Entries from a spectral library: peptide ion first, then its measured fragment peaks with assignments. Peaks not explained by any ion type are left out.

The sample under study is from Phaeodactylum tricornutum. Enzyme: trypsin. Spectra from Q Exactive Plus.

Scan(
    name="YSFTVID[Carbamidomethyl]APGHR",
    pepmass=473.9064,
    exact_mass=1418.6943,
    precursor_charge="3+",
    mass=[136.075, 120.081, 466.251, 709.335, 175.119, 822.419, 223.107, 173.128, 537.288, 207.112, 318.144, 921.487, 201.122, 233.629, 251.102, 369.199, 286.138, 449.225, 110.071, 235.107, 336.155],
    ab=[100, 48, 46, 41, 34, 30, 21, 19, 18, 14, 11, 11, 10, 10, 9, 8, 8, 7, 7, 6, 6],
    label=["Imm-Y", "Imm-F", "y4", "y6", "y1", "y7", "a2", "internal TV-CO", "y5", "internal SF-CO", "internal SFT-H2O", "y8", "internal TV", "y4++", "b2", "y3", "internal ID[Carbamidomethyl]", "y4-NH3", "Imm-H", "internal SF", "internal SFT"]
)
Confidence: high, 90%

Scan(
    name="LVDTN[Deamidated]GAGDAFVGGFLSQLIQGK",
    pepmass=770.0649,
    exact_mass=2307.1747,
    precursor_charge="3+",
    mass=[773.452, 1147.648, 204.134, 332.193, 445.275, 185.165, 315.165, 915.406, 1062.472, 886.537, 314.181, 558.359, 329.181, 216.097, 213.159, 186.124, 187.106, 242.149, 897.386, 201.123, 1033.612, 311.170, 217.082, 844.376, 429.232, 1257.588, 1275.591],
    ab=[100, 95, 85, 79, 62, 51, 44, 41, 40, 39, 37, 35, 34, 30, 17, 15, 14, 13, 13, 13, 13, 12, 11, 11, 11, 10, 9],
    label=["y7", "y11", "y2", "y3", "y4", "a2", "y3-NH3", "b10", "b11", "y8", "y3-H2O", "y5", "internal LSQ", "internal SQ", "b2", "y2-H2O", "y2-NH3", "internal QL", "b10-H2O", "internal LS", "y9", "internal LSQ-H2O", "internal DT", "b9", "b4", "b14-H2O", "b14"]
)
Confidence: high, 90%